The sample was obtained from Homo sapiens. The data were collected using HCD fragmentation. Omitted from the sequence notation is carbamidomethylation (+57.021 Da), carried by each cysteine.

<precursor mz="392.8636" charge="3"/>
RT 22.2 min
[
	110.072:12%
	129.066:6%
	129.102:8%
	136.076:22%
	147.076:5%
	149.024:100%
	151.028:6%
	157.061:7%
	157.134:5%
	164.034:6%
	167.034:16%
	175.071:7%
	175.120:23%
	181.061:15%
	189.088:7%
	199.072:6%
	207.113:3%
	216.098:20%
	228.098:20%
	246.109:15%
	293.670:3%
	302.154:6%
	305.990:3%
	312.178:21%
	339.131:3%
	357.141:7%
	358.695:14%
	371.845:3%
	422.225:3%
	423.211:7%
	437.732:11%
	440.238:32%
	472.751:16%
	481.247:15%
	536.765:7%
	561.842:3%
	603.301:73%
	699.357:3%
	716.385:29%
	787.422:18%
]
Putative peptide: SQSSALYQHR
Match confidence: 0.99
Formula: C49H77N17O17 | Monoisotopic mass: 1175.5683 Da | Precursor error: +0.5 ppm | Share of listed intensity explained: 64% | Bonds covered: 8 of 9 | Source protein: Zinc finger protein 764 (ZNF764, Q96H86) | Protein positions: 269-278 | Protein's organism: Homo sapiens | Order taken from the database: S1-Q2
Explained peaks: 110.072 is H immonium, 136.076 is Y immonium, 147.076 is int. SS-CO, 157.061 is int. SS-H2O, 175.071 is int. SS, 175.120 is y1, 199.072 is b2-NH3, 216.098 is b2, 228.098 is int. SSA-H2O, 246.109 is int. SSA, 302.154 is y4++, 312.178 is y2, 358.695 is y5++, 422.225 is y3-H2O, 423.211 is y3-NH3, 437.732 is y7++, 440.238 is y3, 481.247 is y8++, 536.765 is y9-NH3++, 603.301 is y4, 699.357 is y5-NH3, 716.385 is y5, 787.422 is y6